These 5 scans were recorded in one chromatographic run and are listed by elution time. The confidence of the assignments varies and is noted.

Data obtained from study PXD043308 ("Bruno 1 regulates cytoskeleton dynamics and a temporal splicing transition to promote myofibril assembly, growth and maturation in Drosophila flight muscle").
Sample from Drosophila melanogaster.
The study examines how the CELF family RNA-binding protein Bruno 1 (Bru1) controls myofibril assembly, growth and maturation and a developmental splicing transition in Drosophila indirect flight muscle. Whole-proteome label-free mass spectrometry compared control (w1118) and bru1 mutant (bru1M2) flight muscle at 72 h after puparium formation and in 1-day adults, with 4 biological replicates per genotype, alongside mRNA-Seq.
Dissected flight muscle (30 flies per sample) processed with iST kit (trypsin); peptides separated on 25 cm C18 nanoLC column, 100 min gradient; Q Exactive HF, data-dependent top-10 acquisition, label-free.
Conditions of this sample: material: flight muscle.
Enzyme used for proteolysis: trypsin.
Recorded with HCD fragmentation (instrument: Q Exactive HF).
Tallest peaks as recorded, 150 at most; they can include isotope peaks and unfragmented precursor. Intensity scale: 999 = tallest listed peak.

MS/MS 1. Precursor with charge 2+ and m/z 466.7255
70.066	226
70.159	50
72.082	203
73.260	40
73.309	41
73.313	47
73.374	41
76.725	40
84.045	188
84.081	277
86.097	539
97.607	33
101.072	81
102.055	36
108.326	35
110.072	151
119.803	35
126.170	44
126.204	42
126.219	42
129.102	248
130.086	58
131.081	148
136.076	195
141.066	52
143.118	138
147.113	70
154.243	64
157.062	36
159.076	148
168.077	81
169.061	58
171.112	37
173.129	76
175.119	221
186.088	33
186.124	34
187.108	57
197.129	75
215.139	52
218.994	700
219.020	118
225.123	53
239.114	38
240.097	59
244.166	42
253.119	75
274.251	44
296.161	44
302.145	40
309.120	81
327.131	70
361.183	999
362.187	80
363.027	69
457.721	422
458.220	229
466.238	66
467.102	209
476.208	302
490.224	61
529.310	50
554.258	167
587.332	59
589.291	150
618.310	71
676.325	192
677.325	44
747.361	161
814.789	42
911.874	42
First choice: QGASLDE(cam)R - 75%
Peak labels: 84.045 is imm. Q-NH3, 86.097 is imm. L/I, 101.072 is a1, 131.081 is int. AS-CO, 141.066 is int. AS-H2O, 159.076 is int. AS, 168.077 is b2-H2O, 169.061 is b2-NH3, 175.119 is y1, 186.088 is b2, 239.114 is b3-H2O, 240.097 is b3-NH3, 327.131 is b4-NH3, 361.183 is y2, 362.187 is y2 13C, 457.721 is parent-H2O++, 458.220 is parent-H2O++ 13C, 476.208 is y3, 554.258 is b6-H2O, 589.291 is y4, 676.325 is y5, 677.325 is y5 13C, 747.361 is y6

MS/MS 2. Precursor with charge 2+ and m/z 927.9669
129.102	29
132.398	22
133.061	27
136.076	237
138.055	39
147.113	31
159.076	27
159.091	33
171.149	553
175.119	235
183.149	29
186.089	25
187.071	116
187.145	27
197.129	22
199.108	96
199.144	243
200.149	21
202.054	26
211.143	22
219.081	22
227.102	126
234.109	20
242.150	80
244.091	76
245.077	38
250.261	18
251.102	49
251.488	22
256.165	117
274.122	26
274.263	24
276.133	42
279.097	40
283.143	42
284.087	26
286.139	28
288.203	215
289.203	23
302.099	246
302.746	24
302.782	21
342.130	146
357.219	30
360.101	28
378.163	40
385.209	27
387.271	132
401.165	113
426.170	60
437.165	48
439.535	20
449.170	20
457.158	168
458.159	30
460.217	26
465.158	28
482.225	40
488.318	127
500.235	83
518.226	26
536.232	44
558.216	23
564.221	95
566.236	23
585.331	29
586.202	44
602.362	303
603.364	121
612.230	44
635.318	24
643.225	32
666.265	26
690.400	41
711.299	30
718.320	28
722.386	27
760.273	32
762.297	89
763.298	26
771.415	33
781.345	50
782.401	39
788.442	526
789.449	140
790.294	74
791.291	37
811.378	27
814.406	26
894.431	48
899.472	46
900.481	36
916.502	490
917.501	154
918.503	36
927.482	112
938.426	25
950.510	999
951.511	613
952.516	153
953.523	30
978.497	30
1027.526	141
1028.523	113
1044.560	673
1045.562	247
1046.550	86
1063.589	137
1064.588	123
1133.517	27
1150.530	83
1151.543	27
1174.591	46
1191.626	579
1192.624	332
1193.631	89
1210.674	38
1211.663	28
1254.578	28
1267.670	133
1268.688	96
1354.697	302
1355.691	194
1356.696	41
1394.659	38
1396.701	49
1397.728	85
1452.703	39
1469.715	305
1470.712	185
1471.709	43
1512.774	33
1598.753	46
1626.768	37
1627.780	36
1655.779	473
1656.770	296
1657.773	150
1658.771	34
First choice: VVGEDYFQQWNTVLR picked at isotope +1 - 99%
Mods: none
Explained intensity: 62%
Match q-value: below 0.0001
Peak labels: 136.076 is imm. Y, 159.076 is int. GE-CO, 159.091 is imm. W, 171.149 is a2, 175.119 is y1, 187.071 is int. GE, 199.144 is b2, 200.149 is b2 13C, 245.077 is int. ED, 251.102 is int. DY-CO, 256.165 is b3, 276.133 is int. FQ, 279.097 is int. DY, 284.087 is int. GED-H2O, 286.139 is int. VGE, 288.203 is y2, 289.203 is y2 13C, 302.099 is int. GED, 385.209 is b4, 387.271 is y3, 401.165 is int. VGED, 465.158 is int. GEDY, 482.225 is b5-H2O, 488.318 is y4, 500.235 is b5, 585.331 is y5-NH3, 602.362 is y5, 603.364 is y5 13C, 771.415 is y6-NH3, 788.442 is y6, 789.449 is y6 13C, 899.472 is y7-NH3, 900.481 is y7-NH3 13C, 916.502 is y7, 917.501 is y7 13C, 918.503 is y7 13C2, 938.426 is b8, 1027.526 is y8-NH3, 1028.523 is y8-NH3 13C, 1044.560 is y8, 1045.562 is y8 13C, 1174.591 is y9-NH3, 1191.626 is y9, 1192.624 is y9 13C, 1193.631 is y9 13C2, 1354.697 is y10, 1355.691 is y10 13C, 1356.696 is y10 13C2, 1452.703 is y11-NH3, 1469.715 is y11, 1470.712 is y11 13C, 1471.709 is y11 13C2, 1598.753 is y12, 1655.779 is y13, 1656.770 is y13 13C, 1657.773 is y13 13C2, 1658.771 is y13 13C3

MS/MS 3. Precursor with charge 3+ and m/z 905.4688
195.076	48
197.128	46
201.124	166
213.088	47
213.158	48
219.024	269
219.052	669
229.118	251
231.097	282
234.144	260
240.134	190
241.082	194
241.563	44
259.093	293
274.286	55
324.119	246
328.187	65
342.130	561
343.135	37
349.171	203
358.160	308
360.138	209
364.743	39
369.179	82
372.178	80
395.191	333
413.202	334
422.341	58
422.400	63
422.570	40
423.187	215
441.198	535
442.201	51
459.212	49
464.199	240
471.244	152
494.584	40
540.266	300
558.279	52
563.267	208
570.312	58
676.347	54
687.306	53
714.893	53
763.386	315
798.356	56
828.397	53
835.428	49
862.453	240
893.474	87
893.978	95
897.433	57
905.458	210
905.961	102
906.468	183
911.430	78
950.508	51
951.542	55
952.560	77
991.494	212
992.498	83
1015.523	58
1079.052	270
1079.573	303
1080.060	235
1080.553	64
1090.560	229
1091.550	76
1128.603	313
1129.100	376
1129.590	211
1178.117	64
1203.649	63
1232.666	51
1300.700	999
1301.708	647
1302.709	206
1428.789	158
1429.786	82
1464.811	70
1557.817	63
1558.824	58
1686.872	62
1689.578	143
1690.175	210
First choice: no reliable match

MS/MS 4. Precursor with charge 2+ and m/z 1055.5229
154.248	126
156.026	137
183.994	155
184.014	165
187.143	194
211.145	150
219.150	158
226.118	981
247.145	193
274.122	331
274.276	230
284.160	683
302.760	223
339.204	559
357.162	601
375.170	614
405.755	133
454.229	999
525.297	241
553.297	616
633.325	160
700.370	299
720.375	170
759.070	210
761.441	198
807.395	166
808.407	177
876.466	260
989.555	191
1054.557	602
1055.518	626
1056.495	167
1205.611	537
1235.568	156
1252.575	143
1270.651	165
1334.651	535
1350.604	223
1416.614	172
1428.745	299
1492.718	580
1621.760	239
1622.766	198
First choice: IC(cam)TIEGTESEIDAALAM(ox)IR picked at isotope +1 - 90%
Mods: carbamidomethylation on C2 and oxidation on M17
Explained intensity: 31%
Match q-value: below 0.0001
Peak labels: 274.122 is b2, 357.162 is b3-H2O, 375.170 is b3, 761.441 is y7, 876.466 is y8, 989.555 is y9, 1205.611 is y11, 1334.651 is y12, 1492.718 is y14, 1621.760 is y15, 1622.766 is y15 13C

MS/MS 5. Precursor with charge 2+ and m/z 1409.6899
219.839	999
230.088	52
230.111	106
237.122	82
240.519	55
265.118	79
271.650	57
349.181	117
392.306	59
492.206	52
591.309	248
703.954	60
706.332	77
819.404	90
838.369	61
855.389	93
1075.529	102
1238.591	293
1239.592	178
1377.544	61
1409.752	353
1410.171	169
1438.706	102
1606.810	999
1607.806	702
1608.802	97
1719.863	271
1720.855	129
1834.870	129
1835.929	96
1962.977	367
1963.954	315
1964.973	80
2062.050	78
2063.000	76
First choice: TYFESQVGADLPASIYQQLDELSSR picked at isotope +1 - 90%
Mods: none
Explained intensity: 61%
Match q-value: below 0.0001
Peak labels: 237.122 is a2, 265.118 is b2, 349.181 is y3, 492.206 is int. FESQ, 591.309 is y5, 706.332 is y6, 819.404 is y7, 838.369 is b7-NH3, 855.389 is b7, 1075.529 is y9, 1238.591 is y10, 1239.592 is y10 13C, 1438.706 is y12, 1606.810 is y14, 1607.806 is y14 13C, 1608.802 is y14 13C2, 1719.863 is y15, 1720.855 is y15 13C, 1962.977 is y18, 2062.050 is y19